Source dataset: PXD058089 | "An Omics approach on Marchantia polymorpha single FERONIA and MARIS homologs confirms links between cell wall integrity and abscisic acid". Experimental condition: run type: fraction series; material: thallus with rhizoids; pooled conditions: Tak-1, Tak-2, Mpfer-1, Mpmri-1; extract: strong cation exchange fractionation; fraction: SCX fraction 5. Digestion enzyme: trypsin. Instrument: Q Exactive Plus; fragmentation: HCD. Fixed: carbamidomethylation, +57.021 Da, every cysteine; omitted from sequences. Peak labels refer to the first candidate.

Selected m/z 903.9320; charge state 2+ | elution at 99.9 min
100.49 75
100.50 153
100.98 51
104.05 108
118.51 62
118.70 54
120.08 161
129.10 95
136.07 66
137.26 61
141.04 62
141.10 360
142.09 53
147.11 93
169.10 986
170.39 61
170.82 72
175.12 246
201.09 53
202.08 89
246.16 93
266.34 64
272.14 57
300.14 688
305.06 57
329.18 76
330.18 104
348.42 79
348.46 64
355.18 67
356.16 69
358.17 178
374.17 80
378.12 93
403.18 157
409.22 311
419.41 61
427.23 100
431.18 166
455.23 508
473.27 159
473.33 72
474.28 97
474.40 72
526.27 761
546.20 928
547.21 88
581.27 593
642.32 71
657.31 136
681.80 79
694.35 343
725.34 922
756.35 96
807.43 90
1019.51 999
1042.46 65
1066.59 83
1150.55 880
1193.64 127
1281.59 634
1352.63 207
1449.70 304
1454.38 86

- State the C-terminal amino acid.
  Arginine, written R.

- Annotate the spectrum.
  - 175.12: y1 +R
- 246.16: y2 +A
- 409.22: y3 +Y
- 581.27: y5 +GD
- 694.35: y6 +L
- 807.43: y7 +I
- 1019.51: y9 +DP
- 1150.55: y10 +M
- 1281.59: y11 +M
- 1352.63: y12 +A
- 1449.70: y13 +P
- 725.34: y13^2
- 358.17: b3 +(pyro)-QFV
- 455.23: b4 +P
- 526.27: b5 +A
- 657.31: b6 +M
- 330.18: a3
- 427.23: a4
- 141.10: int PA-28
- 169.10: int PA
- 300.14: int PAM
- 378.12: int MMD
- 431.18: int PAMM
- 546.20: int PAMMD
- 104.05: M immonium
- 120.08: F immonium
- 136.07: Y immonium

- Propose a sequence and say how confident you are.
  (pyro)-QFVPAMMDPILGDYAR
Confidence: confident